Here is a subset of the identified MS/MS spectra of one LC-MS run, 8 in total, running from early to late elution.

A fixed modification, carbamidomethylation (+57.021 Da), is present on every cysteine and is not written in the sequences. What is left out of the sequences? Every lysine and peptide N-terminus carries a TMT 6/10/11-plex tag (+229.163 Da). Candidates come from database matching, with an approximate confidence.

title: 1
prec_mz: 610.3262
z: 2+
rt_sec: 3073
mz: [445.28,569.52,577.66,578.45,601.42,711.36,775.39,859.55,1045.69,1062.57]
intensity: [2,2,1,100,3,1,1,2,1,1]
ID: SQPM(+15.99)GLWR
Conf.: good, 90%
Modified residues: oxidation on M4
Explained intensity: 5%
Backbone bonds with an ion: 2 of 7
Identified fragments: 445.28 is b2 | 601.42 is precursor-H2O++ | 859.55 is b6

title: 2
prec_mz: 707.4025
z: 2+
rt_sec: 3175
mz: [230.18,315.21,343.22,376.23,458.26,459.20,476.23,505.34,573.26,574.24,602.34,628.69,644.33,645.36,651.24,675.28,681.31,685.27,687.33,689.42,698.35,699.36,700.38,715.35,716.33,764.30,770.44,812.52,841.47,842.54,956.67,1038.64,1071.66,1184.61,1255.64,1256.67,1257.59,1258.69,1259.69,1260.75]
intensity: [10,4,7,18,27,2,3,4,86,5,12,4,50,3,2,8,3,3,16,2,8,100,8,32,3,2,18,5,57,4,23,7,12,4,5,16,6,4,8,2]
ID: IDDAAPPEK
Conf.: firm, 99%
Modified residues: only the fixed ones
Explained intensity: 87%
Backbone bonds with an ion: 8 of 8
Identified fragments: 315.21 is a1 | 343.22 is b1 | 376.23 is y1 | 458.26 is b2 | 459.20 is b2 M+1 | 505.34 is y2 | 573.26 is b3 | 574.24 is b3 M+1 | 602.34 is y3 | 644.33 is b4 | 645.36 is b4 M+1 | 681.31 is y4-H2O | 687.33 is a5 | 698.35 is precursor-H2O++ | 699.36 is y4 | 700.38 is y4 M+1 | 715.35 is b5 | 716.33 is b5 M+1 | 770.44 is y5 | 812.52 is b6 | 841.47 is y6 | 842.54 is y6 M+1 | 956.67 is y7 | 1038.64 is b8 | 1071.66 is y8

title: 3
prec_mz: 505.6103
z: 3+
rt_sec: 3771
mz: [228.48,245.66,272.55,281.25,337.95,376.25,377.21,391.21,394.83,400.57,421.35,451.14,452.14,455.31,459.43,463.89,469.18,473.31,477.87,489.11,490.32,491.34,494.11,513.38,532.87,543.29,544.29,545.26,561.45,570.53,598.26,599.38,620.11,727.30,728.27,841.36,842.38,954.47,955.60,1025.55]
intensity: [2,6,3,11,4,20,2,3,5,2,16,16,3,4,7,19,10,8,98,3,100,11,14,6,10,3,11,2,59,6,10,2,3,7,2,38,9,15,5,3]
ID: FIAVEQEFFR
Conf.: good, 95%
Modified residues: only the fixed ones
Explained intensity: 65%
Backbone bonds with an ion: 4 of 9
Identified fragments: 281.25 is b3++ | 459.43 is b6++ | 469.18 is y3 | 473.31 is b2-NH3 | 477.87 is y7++ | 490.32 is b2 | 491.34 is b2 M+1 | 513.38 is y8++ | 543.29 is b3-H2O | 544.29 is b3-NH3 | 545.26 is b3-NH3 M+1 | 561.45 is b3 | 598.26 is y4 | 599.38 is y4 M+1 | 954.47 is y7 | 955.60 is y7 M+1 | 1025.55 is y8

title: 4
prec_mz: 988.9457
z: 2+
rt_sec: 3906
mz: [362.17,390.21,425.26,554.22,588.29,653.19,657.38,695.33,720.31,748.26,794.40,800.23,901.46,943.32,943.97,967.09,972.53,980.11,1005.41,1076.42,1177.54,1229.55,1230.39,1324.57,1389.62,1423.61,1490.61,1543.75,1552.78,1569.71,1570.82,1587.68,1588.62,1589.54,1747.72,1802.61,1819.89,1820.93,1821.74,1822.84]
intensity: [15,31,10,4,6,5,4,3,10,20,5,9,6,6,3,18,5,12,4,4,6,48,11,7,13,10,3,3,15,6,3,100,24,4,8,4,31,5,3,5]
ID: CPTCPCATFVEYSR
Conf.: firm, 99%
Modified residues: only the fixed ones
Explained intensity: 81%
Backbone bonds with an ion: 10 of 13
Identified fragments: 362.17 is a1 | 390.21 is b1 | 425.26 is y3 | 554.22 is y4 | 588.29 is b3 | 653.19 is y5 | 695.33 is y11++ | 720.31 is a4 | 748.26 is b4 | 794.40 is y13++ | 800.23 is y6 | 901.46 is y7 | 972.53 is y8 | 980.11 is precursor-H2O++ | 1005.41 is b6 | 1076.42 is b7 | 1177.54 is b8 | 1229.55 is y10 | 1230.39 is y10 M+1 | 1324.57 is b9 | 1389.62 is y11 | 1423.61 is b10 | 1490.61 is y12 | 1552.78 is b11 | 1569.71 is y13-H2O | 1570.82 is y13-H2O M+1 | 1587.68 is y13 | 1588.62 is y13 M+1

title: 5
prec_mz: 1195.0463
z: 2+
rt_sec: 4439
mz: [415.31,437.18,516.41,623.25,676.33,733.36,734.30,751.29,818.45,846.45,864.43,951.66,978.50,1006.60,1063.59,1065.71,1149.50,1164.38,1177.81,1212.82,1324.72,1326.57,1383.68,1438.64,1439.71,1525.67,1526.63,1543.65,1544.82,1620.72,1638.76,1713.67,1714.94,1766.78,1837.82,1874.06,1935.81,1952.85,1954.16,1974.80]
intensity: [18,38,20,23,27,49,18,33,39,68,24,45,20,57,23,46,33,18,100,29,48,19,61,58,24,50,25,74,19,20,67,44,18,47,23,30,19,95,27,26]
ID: GQTCGLCGNFNSIQADDFR
Conf.: firm, 99%
Modified residues: only the fixed ones
Explained intensity: 78%
Backbone bonds with an ion: 14 of 18
Identified fragments: 415.31 is b2 | 437.18 is y3 | 516.41 is b3 | 623.25 is y5 | 676.33 is b4 | 733.36 is b5 | 751.29 is y6 | 818.45 is a6 | 846.45 is b6 | 864.43 is y7 | 978.50 is a7 | 1006.60 is b7 | 1063.59 is b8 | 1065.71 is y9 | 1324.72 is b10 | 1326.57 is y11 | 1383.68 is y12 | 1438.64 is b11 | 1439.71 is b11 M+1 | 1525.67 is b12 | 1543.65 is y13 | 1544.82 is y13 M+1 | 1620.72 is b13-H2O | 1638.76 is b13 | 1713.67 is y15 | 1766.78 is b14 | 1837.82 is b15 | 1935.81 is b16-NH3 | 1952.85 is b16 | 1974.80 is y17

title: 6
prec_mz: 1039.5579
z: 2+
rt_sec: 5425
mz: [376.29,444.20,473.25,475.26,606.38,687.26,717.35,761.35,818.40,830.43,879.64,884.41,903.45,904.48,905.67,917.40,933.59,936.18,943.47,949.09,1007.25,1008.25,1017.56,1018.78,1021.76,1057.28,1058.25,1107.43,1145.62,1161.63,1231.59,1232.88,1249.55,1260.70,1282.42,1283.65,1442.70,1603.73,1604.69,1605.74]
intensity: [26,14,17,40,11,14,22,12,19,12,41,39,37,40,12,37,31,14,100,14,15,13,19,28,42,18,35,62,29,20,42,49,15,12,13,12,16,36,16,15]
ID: VDENMVIDETLDVK
Conf.: firm, 99%
Modified residues: only the fixed ones
Explained intensity: 28%
Backbone bonds with an ion: 7 of 13
Identified fragments: 376.29 is y1 | 444.20 is b2 | 475.26 is y2 | 687.26 is b4 | 818.40 is b5 | 917.40 is b6 | 933.59 is y6 | 1145.62 is b8 | 1161.63 is y8 | 1260.70 is y9 | 1603.73 is b12 | 1604.69 is b12 M+1

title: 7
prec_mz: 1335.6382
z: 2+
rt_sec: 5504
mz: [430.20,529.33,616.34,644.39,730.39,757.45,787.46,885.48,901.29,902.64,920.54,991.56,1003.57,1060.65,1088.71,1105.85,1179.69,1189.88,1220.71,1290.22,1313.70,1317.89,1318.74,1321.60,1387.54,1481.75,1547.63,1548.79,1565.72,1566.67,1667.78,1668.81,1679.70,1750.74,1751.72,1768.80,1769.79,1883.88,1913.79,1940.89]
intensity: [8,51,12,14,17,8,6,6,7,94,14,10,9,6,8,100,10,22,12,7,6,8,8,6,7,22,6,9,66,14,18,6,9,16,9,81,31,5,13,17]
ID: SLWNGDTGECTDNAYIDIQLR
Conf.: firm, 99%
Modified residues: only the fixed ones
Explained intensity: 90%
Backbone bonds with an ion: 15 of 20
Identified fragments: 430.20 is b2 | 529.33 is y4 | 616.34 is b3 | 644.39 is y5 | 730.39 is b4 | 757.45 is y6 | 787.46 is b5 | 885.48 is b6-NH3 | 902.64 is b6 | 920.54 is y7 | 991.56 is y8 | 1003.57 is b7 | 1060.65 is b8 | 1088.71 is y9-NH3 | 1105.85 is y9 | 1220.71 is y10 | 1481.75 is y12 | 1547.63 is b12-H2O | 1548.79 is b12-NH3 | 1565.72 is b12 | 1566.67 is b12 M+1 | 1667.78 is y14 | 1668.81 is y14 M+1 | 1679.70 is b13 | 1750.74 is b14 | 1751.72 is b14 M+1 | 1768.80 is y15 | 1769.79 is y15 M+1 | 1883.88 is y16 | 1913.79 is b15 | 1940.89 is y17

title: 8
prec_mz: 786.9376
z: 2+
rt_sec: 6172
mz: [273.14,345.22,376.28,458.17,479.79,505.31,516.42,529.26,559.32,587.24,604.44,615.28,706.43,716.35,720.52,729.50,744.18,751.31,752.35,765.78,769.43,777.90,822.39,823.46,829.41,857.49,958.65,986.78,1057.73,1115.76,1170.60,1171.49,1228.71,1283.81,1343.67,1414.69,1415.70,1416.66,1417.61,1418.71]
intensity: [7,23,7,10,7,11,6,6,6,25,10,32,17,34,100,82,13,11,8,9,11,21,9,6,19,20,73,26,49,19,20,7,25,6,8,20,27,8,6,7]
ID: DLEELEVILRD
Conf.: firm, 99%
Modified residues: only the fixed ones
Explained intensity: 67%
Backbone bonds with an ion: 10 of 10
Identified fragments: 273.14 is y2-NH3 | 345.22 is b1 | 458.17 is b2 | 516.42 is y4 | 559.32 is a3 | 587.24 is b3 | 615.28 is y5 | 716.35 is b4 | 720.52 is b10++ | 744.18 is y6 | 777.90 is precursor-H2O++ | 829.41 is b5 | 857.49 is y7 | 958.65 is b6 | 986.78 is y8 | 1057.73 is b7 | 1115.76 is y9 | 1170.60 is b8 | 1171.49 is b8 M+1 | 1228.71 is y10 | 1283.81 is b9

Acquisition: In terms of species, the sample is from Homo sapiens. Exploratory study of the host proteome in bronchoalveolar lavage fluid supernatant from tuberculosis patients, comparing active pretreatment TB cases with clinically cured patients at the end of standard 6-month therapy (one of whom later relapsed). All ten patient samples were multiplexed in a single TMT 10-plex set and fractionated into 10 fractions before LC-MS. Conditions of this sample: material: bronchoalveolar lavage fluid supernatant; mixed groups: active TB pretreatment and end of treatment in one TMT set; extract: albumin and IgG depleted, C18 StageTip fractionated peptides; fraction: fraction 3. The digest was prepared with trypsin. Instrument = Orbitrap Fusion Lumos; fragmentation = CID. Fragment m/z values are accurate only to about 0.5.